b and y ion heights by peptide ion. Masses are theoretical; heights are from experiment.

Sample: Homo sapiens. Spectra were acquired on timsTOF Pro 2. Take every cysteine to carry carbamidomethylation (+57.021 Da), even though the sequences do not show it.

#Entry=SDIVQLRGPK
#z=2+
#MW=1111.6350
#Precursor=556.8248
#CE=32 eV
| M/Z | rel_int | label |
| ---: | ---: | ---: |
| 301.187 | 15 | y3+ |
| 316.150 | 26 | b3+ |
| 415.219 | 11 | b4+ |
| 457.288 | 26 | y4+ |
| 543.277 | 26 | b5+ |
| 570.372 | 57 | y5+ |
| 656.361 | 65 | b6+ |
| 698.431 | 100 | y6+ |
| 797.499 | 64 | y7+ |
| 910.583 | 59 | y8+ |
END

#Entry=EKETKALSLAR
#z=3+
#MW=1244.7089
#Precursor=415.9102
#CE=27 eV
| M/Z | rel_int | label |
| ---: | ---: | ---: |
| 359.240 | 44 | y3+ |
| 387.187 | 40 | b3+ |
| 444.245 | 30 | b8++ |
| 446.272 | 100 | y4+ |
| 559.356 | 77 | y5+ |
| 616.330 | 12 | b5+ |
| 630.393 | 68 | y6+ |
| 887.483 | 27 | b8+ |
END

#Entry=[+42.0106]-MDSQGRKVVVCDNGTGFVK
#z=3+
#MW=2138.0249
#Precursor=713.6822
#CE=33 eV
| M/Z | rel_int | label |
| ---: | ---: | ---: |
| 289.085 | 21 | b2+ |
| 376.117 | 34 | b3+ |
| 393.250 | 45 | y3+ |
| 423.200 | 55 | b7++ |
| 450.271 | 56 | y4+ |
| 472.735 | 25 | b8++ |
| 499.224 | 51 | y9++ |
| 522.269 | 100 | b9++ |
| 548.758 | 29 | y10++ |
| 608.340 | 23 | y6+ |
| 651.818 | 36 | b11++ |
| 709.332 | 8 | b12++ |
| 711.874 | 28 | y13++ |
| 717.298 | 59 | b6+ |
| 722.383 | 27 | y7+ |
| 766.353 | 8 | b13++ |
| 818.435 | 27 | y15++ |
| 837.410 | 8 | y8+ |
| 845.388 | 39 | b15++ |
| 845.393 | 43 | b7+ |
| 882.465 | 28 | y16++ |
| 925.981 | 24 | y17++ |
| 944.462 | 19 | b8+ |
| 947.433 | 8 | b17++ |
| 983.494 | 59 | y18++ |
| 996.967 | 10 | b18++ |
| 997.441 | 37 | y9+ |
| 1043.530 | 9 | b9+ |
| 1096.509 | 43 | y10+ |
| 1195.578 | 19 | y11+ |
| 1302.629 | 25 | b11+ |
END

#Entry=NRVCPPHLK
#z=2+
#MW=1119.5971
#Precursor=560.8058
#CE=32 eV
| M/Z | rel_int | label |
| ---: | ---: | ---: |
| 260.197 | 43 | y2+ |
| 271.151 | 16 | b2+ |
| 370.220 | 39 | b3+ |
| 397.256 | 16 | y3+ |
| 494.309 | 16 | y4+ |
| 530.250 | 100 | b4+ |
| 591.361 | 29 | y5+ |
| 627.303 | 30 | b5+ |
| 724.356 | 34 | b6+ |
| 751.392 | 7 | y6+ |
| 861.415 | 15 | b7+ |
END

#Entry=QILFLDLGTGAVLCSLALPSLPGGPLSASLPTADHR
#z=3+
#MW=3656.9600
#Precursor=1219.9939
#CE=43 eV
| M/Z | rel_int | label |
| ---: | ---: | ---: |
| 355.234 | 25 | b3+ |
| 730.413 | 48 | b6+ |
| 738.384 | 77 | y15++ |
| 843.497 | 27 | b7+ |
| 1001.567 | 55 | b9+ |
| 1035.569 | 100 | y21++ |
| 1079.087 | 45 | y22++ |
| 1129.625 | 30 | b11+ |
| 1159.102 | 57 | y23++ |
| 1228.694 | 23 | b12+ |
| 1329.208 | 75 | y27++ |
| 1475.760 | 23 | y15+ |
END

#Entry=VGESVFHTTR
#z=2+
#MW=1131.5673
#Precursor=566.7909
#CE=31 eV
| M/Z | rel_int | label |
| ---: | ---: | ---: |
| 276.167 | 8 | y2+ |
| 286.140 | 31 | b3+ |
| 373.172 | 7 | b4+ |
| 377.214 | 60 | y3+ |
| 472.240 | 17 | b5+ |
| 514.273 | 100 | y4+ |
| 661.342 | 53 | y5+ |
| 756.367 | 15 | b7+ |
| 760.410 | 35 | y6+ |
| 847.442 | 40 | y7+ |
| 976.485 | 31 | y8+ |
| 1033.506 | 49 | y9+ |
END

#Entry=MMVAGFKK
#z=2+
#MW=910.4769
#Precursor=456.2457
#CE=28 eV
| M/Z | rel_int | label |
| ---: | ---: | ---: |
| 263.088 | 48 | b2+ |
| 275.208 | 58 | y2+ |
| 362.157 | 8 | b3+ |
| 422.276 | 31 | y3+ |
| 479.298 | 27 | y4+ |
| 550.335 | 100 | y5+ |
| 649.403 | 79 | y6+ |
| 780.444 | 49 | y7+ |
END

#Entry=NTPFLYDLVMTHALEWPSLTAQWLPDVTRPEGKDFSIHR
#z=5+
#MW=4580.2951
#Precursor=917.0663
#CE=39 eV
| M/Z | rel_int | label |
| ---: | ---: | ---: |
| 216.098 | 18 | b2+ |
| 312.178 | 26 | y2+ |
| 313.151 | 7 | b3+ |
| 460.219 | 26 | b4+ |
| 512.294 | 7 | y4+ |
| 573.303 | 29 | b5+ |
| 659.362 | 34 | y5+ |
| 716.850 | 15 | b12++ |
| 721.879 | 17 | y12++ |
| 736.366 | 6 | b6+ |
| 771.413 | 26 | y13++ |
| 774.389 | 14 | y6+ |
| 828.926 | 13 | y14++ |
| 873.432 | 25 | b15++ |
| 877.453 | 100 | y15++ |
| 933.995 | 61 | y16++ |
| 959.506 | 12 | y8+ |
| 966.472 | 7 | b16++ |
| 1027.034 | 46 | y17++ |
| 1058.514 | 26 | b18++ |
| 1063.546 | 20 | b9+ |
| 1091.064 | 74 | y18++ |
| 1126.582 | 32 | y19++ |
| 1177.106 | 40 | y20++ |
| 1201.099 | 27 | b21++ |
| 1233.648 | 21 | y21++ |
| 1265.128 | 26 | b22++ |
| 1277.164 | 7 | y22++ |
| 1325.690 | 23 | y23++ |
| 1418.730 | 13 | y24++ |
| 1539.793 | 37 | y26++ |
END

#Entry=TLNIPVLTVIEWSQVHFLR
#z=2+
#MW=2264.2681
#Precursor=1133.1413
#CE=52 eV
| M/Z | rel_int | label |
| ---: | ---: | ---: |
| 288.203 | 100 | y2+ |
| 329.182 | 82 | b3+ |
| 435.271 | 66 | y3+ |
| 442.266 | 73 | b4+ |
| 572.330 | 49 | y4+ |
| 638.387 | 93 | b6+ |
| 671.399 | 25 | y5+ |
| 751.471 | 35 | b7+ |
| 799.457 | 21 | y6+ |
| 852.519 | 39 | b8+ |
| 886.489 | 48 | y7+ |
| 951.587 | 47 | b9+ |
| 1072.569 | 38 | y8+ |
| 1201.611 | 10 | y9+ |
| 1314.695 | 35 | y10+ |
| 1413.764 | 23 | y11+ |
| 1514.811 | 21 | y12+ |
| 1627.896 | 10 | y13+ |
END

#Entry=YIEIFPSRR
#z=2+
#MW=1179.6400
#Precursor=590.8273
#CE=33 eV
| M/Z | rel_int | label |
| ---: | ---: | ---: |
| 277.155 | 40 | b2+ |
| 406.197 | 47 | b3+ |
| 418.252 | 85 | y3+ |
| 515.305 | 89 | y4+ |
| 519.281 | 40 | b4+ |
| 662.373 | 58 | y5+ |
| 666.350 | 91 | b5+ |
| 775.457 | 24 | y6+ |
| 904.500 | 100 | y7+ |
END

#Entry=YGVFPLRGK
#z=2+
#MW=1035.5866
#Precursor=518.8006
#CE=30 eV
| M/Z | rel_int | label |
| ---: | ---: | ---: |
| 221.092 | 34 | b2+ |
| 320.160 | 28 | b3+ |
| 360.235 | 42 | y3+ |
| 473.319 | 22 | y4+ |
| 570.372 | 100 | y5+ |
| 717.441 | 25 | y6+ |
| 816.509 | 14 | y7+ |
| 873.531 | 6 | y8+ |
END

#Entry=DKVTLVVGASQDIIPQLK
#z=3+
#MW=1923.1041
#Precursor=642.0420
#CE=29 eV
| M/Z | rel_int | label |
| ---: | ---: | ---: |
| 388.255 | 13 | y3+ |
| 485.308 | 100 | y4+ |
| 557.329 | 48 | b5+ |
| 598.392 | 74 | y5+ |
| 656.398 | 88 | b6+ |
| 711.476 | 29 | y6+ |
| 755.466 | 64 | b7+ |
| 812.488 | 39 | b8+ |
| 826.503 | 44 | y7+ |
| 954.562 | 13 | y8+ |
| 1041.594 | 53 | y9+ |
| 1169.652 | 13 | y11+ |
| 1213.642 | 16 | b12+ |
| 1326.726 | 51 | b13+ |
END

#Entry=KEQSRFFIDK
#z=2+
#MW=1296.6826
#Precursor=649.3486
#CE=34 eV
| M/Z | rel_int | label |
| ---: | ---: | ---: |
| 262.140 | 89 | y2+ |
| 375.224 | 29 | y3+ |
| 473.235 | 100 | b4+ |
| 629.337 | 85 | b5+ |
| 912.494 | 96 | y7+ |
| 923.473 | 34 | b7+ |
| 1036.557 | 14 | b8+ |
| 1040.552 | 27 | y8+ |
| 1151.584 | 56 | b9+ |
| 1169.595 | 43 | y9+ |
END

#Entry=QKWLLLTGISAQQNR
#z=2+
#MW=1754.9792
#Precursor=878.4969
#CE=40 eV
| M/Z | rel_int | label |
| ---: | ---: | ---: |
| 257.161 | 42 | b2+ |
| 417.220 | 15 | y3+ |
| 443.240 | 15 | b3+ |
| 545.279 | 63 | y4+ |
| 556.324 | 54 | b4+ |
| 616.316 | 35 | y5+ |
| 703.348 | 69 | y6+ |
| 782.492 | 100 | b6+ |
| 873.454 | 72 | y8+ |
| 883.540 | 20 | b7+ |
| 974.501 | 32 | y9+ |
| 1087.585 | 71 | y10+ |
| 1200.670 | 34 | y11+ |
| 1313.754 | 63 | y12+ |
| 1499.833 | 34 | y13+ |
END